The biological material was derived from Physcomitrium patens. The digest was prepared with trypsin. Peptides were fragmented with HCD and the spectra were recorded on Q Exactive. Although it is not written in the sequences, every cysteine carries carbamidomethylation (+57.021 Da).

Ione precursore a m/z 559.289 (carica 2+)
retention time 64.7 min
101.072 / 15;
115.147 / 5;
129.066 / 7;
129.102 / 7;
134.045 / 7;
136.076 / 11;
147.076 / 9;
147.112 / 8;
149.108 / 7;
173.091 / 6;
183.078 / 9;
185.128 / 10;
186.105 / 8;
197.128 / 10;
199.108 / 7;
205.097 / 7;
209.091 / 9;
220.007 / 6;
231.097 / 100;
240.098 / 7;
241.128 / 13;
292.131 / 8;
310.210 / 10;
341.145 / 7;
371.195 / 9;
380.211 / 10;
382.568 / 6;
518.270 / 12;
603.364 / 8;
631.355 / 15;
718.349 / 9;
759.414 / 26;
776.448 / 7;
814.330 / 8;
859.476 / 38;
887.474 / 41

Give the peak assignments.
134.05 → y1
231.10 → y2
518.27 → b4
631.36 → b5
759.41 → b6
380.21 → b6^2
887.47 → b7
341.15 → y3-18
241.13 → b2-17
603.36 → a5
859.48 → a7
101.07 → imm(Q)
136.08 → imm(Y)

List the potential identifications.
{"TRPYLQQPD": "99%"}

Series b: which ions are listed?
b4, b5, b6 and b7.

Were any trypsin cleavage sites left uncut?
No.

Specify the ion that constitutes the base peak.
At m/z 231.097 the ion is y2, which denotes the last 2 residues (PD), charge 1+.

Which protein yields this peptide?
STI1 domain-containing protein (LOC112288661, A0A2K1JVG5), residues 154 to 162; it is shared, with other genes numbering 1.